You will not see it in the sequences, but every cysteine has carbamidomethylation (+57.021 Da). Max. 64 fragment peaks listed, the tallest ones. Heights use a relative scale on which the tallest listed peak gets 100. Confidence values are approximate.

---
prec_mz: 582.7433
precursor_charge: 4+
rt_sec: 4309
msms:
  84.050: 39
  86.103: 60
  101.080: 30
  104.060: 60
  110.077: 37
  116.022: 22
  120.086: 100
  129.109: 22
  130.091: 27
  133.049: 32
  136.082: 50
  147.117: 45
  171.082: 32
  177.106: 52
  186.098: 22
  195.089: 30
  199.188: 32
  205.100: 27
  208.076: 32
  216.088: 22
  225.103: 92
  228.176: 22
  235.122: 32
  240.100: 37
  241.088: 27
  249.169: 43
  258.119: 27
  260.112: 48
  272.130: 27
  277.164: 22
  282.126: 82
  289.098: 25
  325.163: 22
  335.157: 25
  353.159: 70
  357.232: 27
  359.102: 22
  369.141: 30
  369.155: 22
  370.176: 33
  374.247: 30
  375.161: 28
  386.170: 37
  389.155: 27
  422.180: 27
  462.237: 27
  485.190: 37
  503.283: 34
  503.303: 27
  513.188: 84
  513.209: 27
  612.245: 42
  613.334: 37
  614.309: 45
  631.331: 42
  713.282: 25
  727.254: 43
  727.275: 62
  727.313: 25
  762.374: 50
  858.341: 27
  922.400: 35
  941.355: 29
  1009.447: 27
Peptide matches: {"SHGACVDMQGFESCMQEQVK": "99%"}
Monoisotopic mass: 2326.9439 Da
Cleavages seen: 14 of 19
From protein: Alanine--tRNA ligase (alaS, A0AAE5P0A6)
Species: Helicobacter pylori
Neutral mass: 2326.944 Da
Assigned peaks:
y1-NH3: 130.09
y1: 147.12
b2: 225.10
b3: 282.13
int. GAC: 289.10
a4: 325.16
b4-H2O: 335.16
b4: 353.16
y3: 374.25
int. QEQ: 386.17
int. MQE: 389.16
b9-NH3++: 485.19
y4: 503.28
b5: 513.19
b10-H2O++: 513.21
b6: 612.25
y5-H2O: 613.33
y5-NH3: 614.31
y5: 631.33
b7: 727.28
y12-NH3++: 727.31
y6: 762.37
b8: 858.34
y7: 922.40
y8: 1009.45

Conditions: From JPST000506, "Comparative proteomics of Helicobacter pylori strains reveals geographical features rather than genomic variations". Peptides were produced with trypsin as the protease.